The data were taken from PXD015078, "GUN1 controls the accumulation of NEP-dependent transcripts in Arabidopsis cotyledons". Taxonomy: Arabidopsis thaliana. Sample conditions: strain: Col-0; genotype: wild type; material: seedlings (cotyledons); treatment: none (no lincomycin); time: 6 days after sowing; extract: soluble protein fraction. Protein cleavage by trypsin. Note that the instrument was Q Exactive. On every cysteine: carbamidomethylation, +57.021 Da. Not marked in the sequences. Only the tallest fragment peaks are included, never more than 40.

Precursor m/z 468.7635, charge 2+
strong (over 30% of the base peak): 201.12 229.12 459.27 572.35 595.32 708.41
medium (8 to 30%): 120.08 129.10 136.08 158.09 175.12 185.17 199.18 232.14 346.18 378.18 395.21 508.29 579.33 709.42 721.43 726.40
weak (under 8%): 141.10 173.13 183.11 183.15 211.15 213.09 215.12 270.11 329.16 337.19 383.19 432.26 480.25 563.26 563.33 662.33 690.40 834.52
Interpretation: DLLSLYGR, probability 99%
Mods: none
Elemental formula: C42H69N11O13
Calculated monoisotopic mass: 935.5076 Da
Share of listed intensity explained: 56%
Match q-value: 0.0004
Precursor neutral mass: 935.512 Da
Fragment annotation:
175.12: y1
232.14: y2
395.21: y3
508.29: y4
595.32: y5
708.41: y6
229.12: b2
158.09: y1-NH3
215.12: y2-NH3
378.18: y3-NH3
690.40: y6-H2O
201.12: a2
136.08: immonium Y